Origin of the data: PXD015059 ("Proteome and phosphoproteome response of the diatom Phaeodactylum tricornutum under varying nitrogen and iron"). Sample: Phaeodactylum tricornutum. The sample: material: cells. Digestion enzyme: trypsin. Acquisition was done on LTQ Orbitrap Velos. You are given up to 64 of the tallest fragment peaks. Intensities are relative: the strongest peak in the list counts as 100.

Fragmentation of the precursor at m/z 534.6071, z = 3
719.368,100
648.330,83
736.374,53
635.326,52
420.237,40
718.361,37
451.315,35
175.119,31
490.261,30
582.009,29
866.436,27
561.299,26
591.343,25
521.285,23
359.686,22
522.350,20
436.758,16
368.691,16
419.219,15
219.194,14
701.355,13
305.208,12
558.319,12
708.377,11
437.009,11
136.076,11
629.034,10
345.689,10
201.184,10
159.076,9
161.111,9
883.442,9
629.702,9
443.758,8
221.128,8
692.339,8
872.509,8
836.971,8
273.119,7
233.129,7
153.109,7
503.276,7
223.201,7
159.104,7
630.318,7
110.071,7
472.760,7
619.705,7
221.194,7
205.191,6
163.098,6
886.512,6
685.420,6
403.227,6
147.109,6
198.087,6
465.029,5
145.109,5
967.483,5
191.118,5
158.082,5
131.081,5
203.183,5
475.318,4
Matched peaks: AS-CO internal at 131.081, AS internal at 159.076, y1 at 175.119, y2-NH3 at 273.119, y3 at 403.227, b1 at 420.237, y4 at 490.261, b2-H2O at 503.276, b2 at 521.285, y5 at 561.299, y6-H2O at 630.318, b3 at 635.326, y6 at 648.330, y7-H2O at 701.355, a4 at 708.377, b4-H2O at 718.361, y7 at 719.368, b4 at 736.374, y8 at 866.436, b5 at 883.442, y9 at 967.483
Match: [iTRAQ8plex]-DTNTFASASLDR - almost certain
Molecular formula: C60[13C]7H108N19[15N]O25
Intensity explained: 56%
Cleavages seen: 10 of 11
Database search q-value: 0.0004
From protein: Beta'-coat protein (PTTT1_LOCUS12462, A0A8J9X1M2)
Location: 153-164
Precursor neutral mass: 1600.799 Da
Order not fixed by the main ion series: L10-D11